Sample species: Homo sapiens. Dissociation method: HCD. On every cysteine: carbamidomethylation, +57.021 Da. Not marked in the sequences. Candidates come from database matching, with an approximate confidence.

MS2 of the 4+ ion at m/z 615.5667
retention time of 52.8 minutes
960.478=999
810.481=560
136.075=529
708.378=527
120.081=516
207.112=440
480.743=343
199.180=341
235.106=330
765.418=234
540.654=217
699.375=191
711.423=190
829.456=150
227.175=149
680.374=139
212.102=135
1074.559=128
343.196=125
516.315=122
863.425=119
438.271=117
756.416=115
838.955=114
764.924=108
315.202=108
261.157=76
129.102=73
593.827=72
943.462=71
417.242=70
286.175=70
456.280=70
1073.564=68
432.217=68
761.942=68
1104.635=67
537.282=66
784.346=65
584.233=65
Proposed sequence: AYISDYAFLGTALLPHQWQHK
Probability: 90%
Runners-up: nothing close
Modifications: none; Precursor mass error: -2.3 ppm; Share of listed intensity explained: 70%; Bonds covered: 8 of 20; Protein match: Acyl-coenzyme A thioesterase 8 (ACOT8, O14734); Protein's organism: Homo sapiens; Residues the ladder does not order: A1-Y2, I3-A7, G10-A12, H16-K21
Ions assigned: 863.425 is y6; 432.217 is y6 2+; 960.478 is y7; 480.743 is y7 2+; 1073.564 is y8; 537.282 is y8 2+; 593.827 is y9 2+; 708.378 is y12 2+; 764.924 is y13 2+; 235.106 is b2; 784.346 is b7; 129.102 is y1-H2O; 943.462 is y7-NH3; 699.375 is y12-H2O 2+; 756.416 is y13-NH3 2+; 829.456 is y14-H2O 2+; 207.112 is a2; 199.180 is int. LL-CO; 227.175 is int. LL; 261.157 is int. FL; 286.175 is int. TAL; 343.196 is int. LGTA; 120.081 is imm. F; 136.075 is imm. Y